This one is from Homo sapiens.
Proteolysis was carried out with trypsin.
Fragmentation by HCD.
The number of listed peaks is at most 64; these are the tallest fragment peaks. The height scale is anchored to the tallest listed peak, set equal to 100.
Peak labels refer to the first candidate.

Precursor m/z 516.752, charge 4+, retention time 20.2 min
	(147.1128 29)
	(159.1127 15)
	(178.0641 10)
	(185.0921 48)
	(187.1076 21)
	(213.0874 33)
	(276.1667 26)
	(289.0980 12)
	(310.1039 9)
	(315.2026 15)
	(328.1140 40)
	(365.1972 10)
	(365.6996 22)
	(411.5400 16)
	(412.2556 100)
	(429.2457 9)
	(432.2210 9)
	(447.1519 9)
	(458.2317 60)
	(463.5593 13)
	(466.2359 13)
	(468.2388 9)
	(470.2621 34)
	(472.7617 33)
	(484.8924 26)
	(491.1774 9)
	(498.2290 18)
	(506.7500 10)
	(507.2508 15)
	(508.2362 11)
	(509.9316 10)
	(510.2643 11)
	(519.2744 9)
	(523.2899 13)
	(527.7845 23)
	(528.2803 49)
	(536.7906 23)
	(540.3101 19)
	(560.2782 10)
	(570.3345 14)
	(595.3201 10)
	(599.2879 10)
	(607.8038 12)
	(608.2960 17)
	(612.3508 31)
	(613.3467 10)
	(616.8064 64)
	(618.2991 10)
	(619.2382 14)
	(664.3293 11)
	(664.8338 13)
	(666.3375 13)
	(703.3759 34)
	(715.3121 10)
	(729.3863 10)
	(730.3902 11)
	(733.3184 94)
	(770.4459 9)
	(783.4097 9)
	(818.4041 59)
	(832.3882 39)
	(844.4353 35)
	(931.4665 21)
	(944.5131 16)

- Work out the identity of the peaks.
  147.1128 (y(1)), 570.3345 (y(5)), 770.4459 (y(7)), 429.2457 (y(8)++), 944.5131 (y(9)), 472.7617 (y(9)++), 536.7906 (y(10)++), 616.8064 (y(11)++), 411.5400 (y(11)+++), 666.3375 (y(12)++), 733.3184 (b(6)), 832.3882 (b(7)), 527.7845 (y(10)-H2O++), 528.2803 (y(10)-NH3++), 607.8038 (y(11)-H2O++), 608.2960 (y(11)-NH3++), 715.3121 (b(6)-H2O)

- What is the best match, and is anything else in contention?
  KLC(+57.02)ESDVC(+57.02)QSSSLTGHKK (almost certain)

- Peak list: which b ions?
  b6 and b7.

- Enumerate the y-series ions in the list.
  y1, y5, y7, y8, y9, y10, y11 and y12.